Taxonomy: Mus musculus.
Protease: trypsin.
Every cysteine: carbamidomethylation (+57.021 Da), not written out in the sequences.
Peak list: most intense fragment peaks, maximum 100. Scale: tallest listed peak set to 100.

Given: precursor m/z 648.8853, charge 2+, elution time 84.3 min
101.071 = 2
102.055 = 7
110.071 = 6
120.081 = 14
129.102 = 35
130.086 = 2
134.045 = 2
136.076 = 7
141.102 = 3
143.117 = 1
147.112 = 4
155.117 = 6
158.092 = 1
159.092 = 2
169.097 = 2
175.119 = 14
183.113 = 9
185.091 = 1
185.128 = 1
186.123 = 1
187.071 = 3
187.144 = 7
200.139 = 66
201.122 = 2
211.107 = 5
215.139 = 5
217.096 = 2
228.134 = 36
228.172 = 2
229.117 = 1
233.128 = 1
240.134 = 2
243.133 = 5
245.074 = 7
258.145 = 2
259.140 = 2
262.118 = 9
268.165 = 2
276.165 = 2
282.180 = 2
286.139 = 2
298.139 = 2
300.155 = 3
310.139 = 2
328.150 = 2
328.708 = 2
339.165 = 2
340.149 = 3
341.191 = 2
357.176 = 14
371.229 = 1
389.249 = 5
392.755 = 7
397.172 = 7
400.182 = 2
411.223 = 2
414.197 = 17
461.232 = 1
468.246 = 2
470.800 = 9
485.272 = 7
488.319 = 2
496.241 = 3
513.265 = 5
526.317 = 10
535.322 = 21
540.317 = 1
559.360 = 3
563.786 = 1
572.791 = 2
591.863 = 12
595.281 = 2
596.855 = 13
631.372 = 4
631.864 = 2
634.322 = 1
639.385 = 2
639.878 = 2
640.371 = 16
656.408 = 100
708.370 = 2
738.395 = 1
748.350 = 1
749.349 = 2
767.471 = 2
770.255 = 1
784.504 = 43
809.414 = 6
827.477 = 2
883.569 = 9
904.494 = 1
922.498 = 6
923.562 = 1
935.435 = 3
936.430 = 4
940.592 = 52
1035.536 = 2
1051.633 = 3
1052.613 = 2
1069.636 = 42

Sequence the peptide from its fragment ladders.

Taking the precursor at m/z 648.8853 with its charge of 2+, we get a neutral mass of 1295.756 Da.

The y series goes from the C-terminus, and its starting value is water plus a proton (19.018):
y1 175.119: +156.101 = R
y2 276.165: +101.046 = T
y3 389.249: +113.084 = L/I
y4 488.319: +99.070 = V
y5 559.360: +71.041 = A
y6 656.408: +97.048 = P
y7 784.504: +128.096 = K
y8 883.569: +99.065 = V
y9 940.592: +57.023 = G
y10 1069.636: +129.044 = E
Subtract the last y ion from the whole peptide (MH+): 227.13 = possibly A + R, or L/I + N, or Q + V

b ions in order from the N-terminus, measured from a proton (1.007):
b2 228.134: +227.127 = possibly A + R, or L/I + N, or Q + V
b3 357.176: +129.042 = E
b4 414.197: +57.021 = G
b5 513.265: +99.068 = V

These singly charged ions give only part of the sequence: [227.127]EGVKPAVLTR. L is written for L/I.

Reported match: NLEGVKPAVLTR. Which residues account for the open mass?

NL accounts for the 227.127 gap (calc. 227.127).
The whole peptide comes to 1295.756 Da, against 1295.756 measured.

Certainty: 0.99
Peak labels: y1 at 175.119, y2 at 276.165, y3 at 389.249, y4 at 488.319, y5 at 559.360, y6 at 656.408, y6++ at 328.708, y7 at 784.504, y7++ at 392.755, y8 at 883.569, y9 at 940.592, y9++ at 470.800, y10 at 1069.636, y10++ at 535.322, y11++ at 591.863, b2 at 228.134, b3 at 357.176, b4 at 414.197, b5 at 513.265, y1-NH3 at 158.092, y2-NH3 at 259.140, y6-NH3 at 639.385, y7-NH3 at 767.471, y9-NH3 at 923.562, y10-H2O at 1051.633, y10-NH3 at 1052.613, y10-H2O++ at 526.317, b2-NH3 at 211.107, b3-H2O at 339.165, b3-NH3 at 340.149, b4-NH3 at 397.172, b5-NH3 at 496.241, a2 at 200.139, a5 at 485.272, parent-H2O++ at 639.878, parent-NH3++ at 640.371, int(PA-CO) at 141.102, int(PA) at 169.097, int(EG) at 187.071, int(LT-CO) at 187.144, int(LT) at 215.139, int(VK) at 228.172, int(LE) at 243.133, int(PAV) at 268.165, int(EGV) at 286.139, int(LEG) at 300.155, Imm-E at 102.055